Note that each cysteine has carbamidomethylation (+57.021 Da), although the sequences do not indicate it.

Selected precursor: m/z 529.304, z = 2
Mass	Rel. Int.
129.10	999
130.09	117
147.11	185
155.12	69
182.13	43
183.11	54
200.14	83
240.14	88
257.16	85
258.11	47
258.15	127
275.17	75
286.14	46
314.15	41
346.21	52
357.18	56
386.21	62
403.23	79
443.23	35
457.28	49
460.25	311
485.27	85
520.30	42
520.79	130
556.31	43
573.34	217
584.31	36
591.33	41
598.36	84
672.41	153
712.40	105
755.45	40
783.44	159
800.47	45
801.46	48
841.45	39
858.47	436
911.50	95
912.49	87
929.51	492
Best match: KAGEVIGGAQK 99%
Theoretical neutral mass: 1056.5928 Da
Intensity explained: 96%
Cleavages seen: 10 of 10
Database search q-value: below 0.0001
Species: Trichoplusia ni
Stretches of unproven order: none
Ion assignments: 129.10 [y1-H2O], 130.09 [y1-NH3], 147.11 [y1], 182.13 [b2-H2O], 183.11 [b2-NH3], 200.14 [b2], 240.14 [b3-NH3], 257.16 [b3], 258.11 [int AGE], 258.15 [y2-NH3], 275.17 [y2], 286.14 [int GEV], 314.15 [int GGAQ], 346.21 [y3], 357.18 [int AGEV], 386.21 [b4], 403.23 [y4], 443.23 [y5-NH3], 457.28 [a5], 460.25 [y5], 485.27 [b5], 520.30 [precursor-H2O(2+)], 520.79 [precursor-NH3(2+)], 556.31 [y6-NH3], 573.34 [y6], 598.36 [b6], 672.41 [y7], 712.40 [b8], 755.45 [a9], 783.44 [b9], 801.46 [y8], 841.45 [y9-NH3], 858.47 [y9], 911.50 [b10], 912.49 [y10-NH3], 929.51 [y10]

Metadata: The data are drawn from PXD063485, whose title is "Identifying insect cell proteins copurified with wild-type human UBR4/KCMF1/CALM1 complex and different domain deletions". Origin (species): Trichoplusia ni. Experimental condition: strain: High Five cells; material: purified recombinant human UBR4/KCMF1/CALM1 complex with copurified insect proteins; extract: HisTrap affinity and size-exclusion purification. Digest: trypsin. These are HCD spectra acquired on Orbitrap Exploris 480.